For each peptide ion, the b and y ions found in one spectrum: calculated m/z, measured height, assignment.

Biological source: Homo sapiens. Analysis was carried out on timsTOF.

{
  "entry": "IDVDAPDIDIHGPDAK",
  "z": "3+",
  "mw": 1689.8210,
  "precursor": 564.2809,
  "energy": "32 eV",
  "m_z": [218.150, 229.118, 312.659, 328.187, 333.177, 369.201, 426.714, 430.230, 443.214, 483.256, 487.251, 514.251, 540.770, 589.296, 624.310, 624.815, 679.833, 682.328, 726.330, 731.862, 737.346, 737.394, 789.376, 852.421, 954.441, 965.505, 1067.526, 1080.532, 1177.585, 1248.622, 1363.649],
  "height": [204, 237, 626, 101, 183, 253, 361, 340, 173, 570, 405, 162, 234, 1000, 833, 286, 291, 278, 116, 237, 204, 330, 121, 209, 250, 183, 57, 188, 137, 144, 103],
  "assignment": ["y2", "b2", "y6 2+", "b3", "y3", "y7 2+", "y8 2+", "y4", "b4", "y9 2+", "y5", "b5", "y10 2+", "y11 2+", "y6", "y12 2+", "b13 2+", "y13 2+", "b7", "y14 2+", "b14 2+", "y7", "y15 2+", "y8", "b9", "y9", "b10", "y10", "y11", "y12", "y13"]
}

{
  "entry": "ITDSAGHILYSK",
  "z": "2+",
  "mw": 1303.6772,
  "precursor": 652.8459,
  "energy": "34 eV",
  "m_z": [215.139, 234.145, 330.166, 397.208, 417.198, 488.235, 510.292, 545.257, 623.376, 682.315, 760.435, 795.400, 817.457, 888.494, 908.484, 975.526, 1071.547, 1090.553, 1158.579, 1191.600],
  "height": [184, 466, 229, 606, 130, 215, 386, 265, 699, 379, 560, 1000, 635, 276, 397, 863, 177, 973, 112, 146],
  "assignment": ["b2", "y2", "b3", "y3", "b4", "b5", "y4", "b6", "y5", "b7", "y6", "b8", "y7", "y8", "b9", "y9", "b10", "y10", "b11", "y11"]
}

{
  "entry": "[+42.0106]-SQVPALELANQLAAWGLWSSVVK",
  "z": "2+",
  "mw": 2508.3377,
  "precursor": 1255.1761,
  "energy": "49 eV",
  "m_z": [525.267, 767.393, 951.515, 1061.578, 1132.615, 1193.616, 1377.737, 1448.774, 1558.838],
  "height": [807, 1000, 568, 716, 330, 545, 807, 455, 602],
  "assignment": ["b5", "b7", "b9", "y9", "y10", "b11", "b13", "b14", "y14"]
}

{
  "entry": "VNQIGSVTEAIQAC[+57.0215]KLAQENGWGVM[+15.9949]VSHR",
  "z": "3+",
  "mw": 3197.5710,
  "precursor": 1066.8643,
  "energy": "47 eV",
  "m_z": [342.177, 455.261, 498.278, 1158.547, 1251.105, 1372.666],
  "height": [1000, 905, 905, 362, 302, 526],
  "assignment": ["b3", "b4", "y4", "y10", "y22 2+", "y25 2+"]
}